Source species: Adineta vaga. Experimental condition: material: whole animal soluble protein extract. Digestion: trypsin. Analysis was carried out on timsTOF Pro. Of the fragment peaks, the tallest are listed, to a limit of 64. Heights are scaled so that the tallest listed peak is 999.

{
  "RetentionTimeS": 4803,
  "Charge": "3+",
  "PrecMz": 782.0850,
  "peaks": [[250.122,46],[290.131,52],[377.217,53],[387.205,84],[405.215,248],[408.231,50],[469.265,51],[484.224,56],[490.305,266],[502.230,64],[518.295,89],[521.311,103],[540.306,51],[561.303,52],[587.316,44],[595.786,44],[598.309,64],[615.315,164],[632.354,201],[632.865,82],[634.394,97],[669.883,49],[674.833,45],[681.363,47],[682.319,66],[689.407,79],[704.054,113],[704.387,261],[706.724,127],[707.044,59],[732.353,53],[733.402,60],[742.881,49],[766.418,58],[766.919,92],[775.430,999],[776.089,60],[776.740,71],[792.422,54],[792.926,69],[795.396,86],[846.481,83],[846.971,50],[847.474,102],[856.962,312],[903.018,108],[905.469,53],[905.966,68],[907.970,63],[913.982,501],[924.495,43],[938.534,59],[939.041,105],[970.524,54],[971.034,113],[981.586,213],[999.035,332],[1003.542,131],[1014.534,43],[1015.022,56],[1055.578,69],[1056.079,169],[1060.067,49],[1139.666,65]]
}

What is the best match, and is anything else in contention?
FSLGINYPNQASAPHLILGGFK
Probability correct: 0.99

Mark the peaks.
a4 = 377.217; b4-H2O = 387.205; b4 = 405.215; y4 = 408.231; a5 = 490.305; b5 = 518.295; y5 = 521.311; b6-NH3 = 615.315; y6 = 634.394; y13++ = 669.883; y20+++ = 704.054; y20+++ M+1 = 704.387; y15-H2O++ = 766.418; y15-NH3++ = 766.919; y15++ = 775.430; precursor-H2O+++ = 776.089; b7 = 795.396; y16++ = 856.962; y17-NH3++ = 905.469; y17-NH3++ M+1 = 905.966; y17++ = 913.982; y18++ = 970.524; y18++ M+1 = 971.034; y9 = 981.586; y19++ = 999.035; y20++ = 1055.578; y20++ M+1 = 1056.079; y11 = 1139.666